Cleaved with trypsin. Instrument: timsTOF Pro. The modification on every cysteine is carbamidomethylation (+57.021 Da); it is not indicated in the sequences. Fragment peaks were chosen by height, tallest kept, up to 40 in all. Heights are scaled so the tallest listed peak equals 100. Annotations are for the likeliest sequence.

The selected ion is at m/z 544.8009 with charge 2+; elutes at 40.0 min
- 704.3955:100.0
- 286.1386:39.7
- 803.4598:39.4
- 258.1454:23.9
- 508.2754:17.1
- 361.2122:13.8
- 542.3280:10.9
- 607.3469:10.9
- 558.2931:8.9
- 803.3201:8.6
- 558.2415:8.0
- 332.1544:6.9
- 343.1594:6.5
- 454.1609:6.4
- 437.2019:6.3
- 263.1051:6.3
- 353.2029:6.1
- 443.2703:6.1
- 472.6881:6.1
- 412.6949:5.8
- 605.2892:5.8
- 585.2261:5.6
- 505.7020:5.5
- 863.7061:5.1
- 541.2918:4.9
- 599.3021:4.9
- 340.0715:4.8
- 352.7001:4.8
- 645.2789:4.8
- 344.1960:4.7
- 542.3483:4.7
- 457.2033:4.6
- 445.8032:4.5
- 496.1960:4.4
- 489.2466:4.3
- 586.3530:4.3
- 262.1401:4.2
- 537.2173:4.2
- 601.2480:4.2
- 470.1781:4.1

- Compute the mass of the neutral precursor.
  By the relation M = (m/z − 1.00728) × 2, M is 1087.587 Da.

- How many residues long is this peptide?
  It contains 10 residues.

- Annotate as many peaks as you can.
  y2 +DK 262.1401
y3 +V 361.2122
y4 +F 508.2754
y5 +V 607.3469
y6 +P 704.3955
y6++ 352.7001
y7 +V 803.4598
b3 +DGL 286.1386
y6-NH3++ 344.1960
a3 258.1454
internal PVFVD 558.2931

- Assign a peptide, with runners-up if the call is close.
  DGLVPVFVDK, probability 0.99

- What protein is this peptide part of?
  Zinc-dependent metalloprotease, MMP subfamily 2 (CCNA_03467, A0A0H3CF07), residues 47 to 56.

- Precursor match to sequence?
  Against the calculated m/z of 544.8030, the error is -3.8 ppm.

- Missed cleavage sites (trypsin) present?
  None were missed.

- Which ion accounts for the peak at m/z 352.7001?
  The peak at m/z 352.7001 comes from y6++, that is, the last 6 residues (PVFVDK), charge 2+.